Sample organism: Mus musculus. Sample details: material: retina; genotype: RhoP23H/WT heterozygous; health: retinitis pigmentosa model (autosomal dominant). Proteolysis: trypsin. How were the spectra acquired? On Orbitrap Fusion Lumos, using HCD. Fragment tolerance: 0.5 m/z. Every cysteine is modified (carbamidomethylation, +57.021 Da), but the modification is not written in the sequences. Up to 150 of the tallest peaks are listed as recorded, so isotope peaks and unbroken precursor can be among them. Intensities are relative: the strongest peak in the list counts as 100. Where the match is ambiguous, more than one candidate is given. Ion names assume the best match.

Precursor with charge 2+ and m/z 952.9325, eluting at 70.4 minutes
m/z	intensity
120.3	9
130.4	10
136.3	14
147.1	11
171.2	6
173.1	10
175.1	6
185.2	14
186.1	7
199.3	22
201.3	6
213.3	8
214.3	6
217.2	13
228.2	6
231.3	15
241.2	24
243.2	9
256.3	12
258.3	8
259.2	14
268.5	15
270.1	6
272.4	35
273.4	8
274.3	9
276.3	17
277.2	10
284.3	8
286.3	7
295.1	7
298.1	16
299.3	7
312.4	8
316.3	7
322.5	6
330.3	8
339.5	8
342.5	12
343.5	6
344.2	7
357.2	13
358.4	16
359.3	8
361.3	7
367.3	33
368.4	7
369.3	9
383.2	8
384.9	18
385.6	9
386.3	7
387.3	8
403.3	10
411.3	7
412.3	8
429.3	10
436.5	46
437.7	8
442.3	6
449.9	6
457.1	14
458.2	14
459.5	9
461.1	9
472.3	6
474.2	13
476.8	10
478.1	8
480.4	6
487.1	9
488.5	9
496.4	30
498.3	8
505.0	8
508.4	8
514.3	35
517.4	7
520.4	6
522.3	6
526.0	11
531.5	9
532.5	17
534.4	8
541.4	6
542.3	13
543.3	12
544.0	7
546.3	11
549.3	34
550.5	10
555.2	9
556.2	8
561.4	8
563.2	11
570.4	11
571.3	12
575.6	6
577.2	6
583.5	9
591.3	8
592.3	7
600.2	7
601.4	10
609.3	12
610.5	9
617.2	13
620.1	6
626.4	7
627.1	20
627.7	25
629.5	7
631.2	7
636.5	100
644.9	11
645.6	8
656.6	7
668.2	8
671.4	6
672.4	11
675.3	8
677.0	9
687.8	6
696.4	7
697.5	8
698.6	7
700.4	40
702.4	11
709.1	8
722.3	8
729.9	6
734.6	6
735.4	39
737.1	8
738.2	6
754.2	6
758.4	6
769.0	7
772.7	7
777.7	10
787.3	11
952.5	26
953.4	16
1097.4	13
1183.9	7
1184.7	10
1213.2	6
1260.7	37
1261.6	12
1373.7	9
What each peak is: 636.5 [y5]; 436.5 [y3]; 735.4 [y6]; 1260.7 [y10]; 514.3 [b5-H2O]; 549.3 [y4]; 241.2 [b2-H2O]; 276.3 [y2]; 298.1 [b3-H2O]; 231.3 [a2]; 136.3 [immonium Y]; 259.2 [b2]; 1261.6 [y10 isotope]; 147.1 [y1]; 403.3 [b4]; 550.5 [y4 isotope]; 120.3 [immonium F]; 1373.7 [y11]; 645.6 [b6]; 258.3 [y2-H2O]; 316.3 [b3]
Possible sequences: {"EEGSELYSQFVSLCEK": "99%"}
Mass error: -0.3 ppm
Share of listed intensity explained: 27%
Cleavages seen: 11 of 15
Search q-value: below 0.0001
From protein: D-aminoacyl-tRNA deacylase 2 (Dtd2, Q8BHA3)
Observed mass: 1903.850 Da